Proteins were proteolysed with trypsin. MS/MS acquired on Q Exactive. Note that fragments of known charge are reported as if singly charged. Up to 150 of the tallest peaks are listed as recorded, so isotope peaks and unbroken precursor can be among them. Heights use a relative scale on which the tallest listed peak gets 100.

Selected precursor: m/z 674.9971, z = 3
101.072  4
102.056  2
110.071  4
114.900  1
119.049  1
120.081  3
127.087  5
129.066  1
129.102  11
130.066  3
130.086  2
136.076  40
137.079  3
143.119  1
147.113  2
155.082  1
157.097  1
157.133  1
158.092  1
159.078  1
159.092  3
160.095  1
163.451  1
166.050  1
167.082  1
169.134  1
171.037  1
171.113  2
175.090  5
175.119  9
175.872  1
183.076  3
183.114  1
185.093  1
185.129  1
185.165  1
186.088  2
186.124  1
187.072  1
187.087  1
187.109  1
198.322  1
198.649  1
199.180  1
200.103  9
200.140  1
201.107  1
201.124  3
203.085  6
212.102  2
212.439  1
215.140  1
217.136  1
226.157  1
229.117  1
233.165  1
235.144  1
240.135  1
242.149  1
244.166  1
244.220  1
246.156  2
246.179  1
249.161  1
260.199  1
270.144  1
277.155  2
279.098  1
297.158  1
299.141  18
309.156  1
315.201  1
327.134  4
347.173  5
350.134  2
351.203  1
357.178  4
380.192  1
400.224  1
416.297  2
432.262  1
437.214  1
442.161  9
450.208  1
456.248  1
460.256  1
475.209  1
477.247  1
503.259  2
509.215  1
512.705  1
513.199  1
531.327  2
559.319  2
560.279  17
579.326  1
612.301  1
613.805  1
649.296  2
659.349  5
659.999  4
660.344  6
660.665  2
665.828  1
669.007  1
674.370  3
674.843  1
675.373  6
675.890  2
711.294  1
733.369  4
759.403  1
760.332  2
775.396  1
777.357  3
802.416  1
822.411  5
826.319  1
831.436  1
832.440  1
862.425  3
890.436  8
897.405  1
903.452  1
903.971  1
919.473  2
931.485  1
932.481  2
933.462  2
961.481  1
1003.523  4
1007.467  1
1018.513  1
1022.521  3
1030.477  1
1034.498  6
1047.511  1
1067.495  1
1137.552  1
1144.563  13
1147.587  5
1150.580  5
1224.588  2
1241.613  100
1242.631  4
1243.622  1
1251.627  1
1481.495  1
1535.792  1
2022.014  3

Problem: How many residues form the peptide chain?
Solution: Its length is 18 residues.

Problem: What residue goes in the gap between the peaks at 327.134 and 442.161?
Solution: The gap equals 115.027 and corresponds to aspartate (D), which has a residue mass of 115.027.

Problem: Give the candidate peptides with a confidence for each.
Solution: YYDALGVPPNASEDDIKR
Reliability: confident

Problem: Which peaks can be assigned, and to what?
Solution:
102.056  imm(E)
129.102  int. GV-CO
136.076  imm(Y)
137.079  imm(Y) isotope
143.119  int. LG-CO
157.097  int. GV
157.133  int. AL-CO
158.092  y1-NH3
159.078  int. AS
171.113  int. LG
175.119  y1
185.129  int. AL
186.088  int. NA
187.072  int. DA
200.140  y3-NH3 2+
201.124  int. DI-CO
212.102  int. PN
229.117  int. DI
242.149  int. ALG
279.098  int. YD
299.141  a2
309.156  int. PPN
327.134  b2
350.134  int. YDA
351.203  int. GVPP
357.178  int. DALG
380.192  int. PPNA
416.297  y3
442.161  b3
513.199  b4
531.327  y4
612.301  y11-H2O 2+
775.396  y6
862.425  y7
933.462  y8
1030.477  y9-NH3
1047.511  y9
1144.563  y10
1224.588  y11-NH3
1241.613  y11

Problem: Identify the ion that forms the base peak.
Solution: Ion: y11. m/z: 1241.613. Corresponds to the last 11 residues (PPNASEDDIKR), charge 1+.

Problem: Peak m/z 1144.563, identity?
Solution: At m/z 1144.563 the ion is y10, which denotes the last 10 residues (PNASEDDIKR), charge 1+.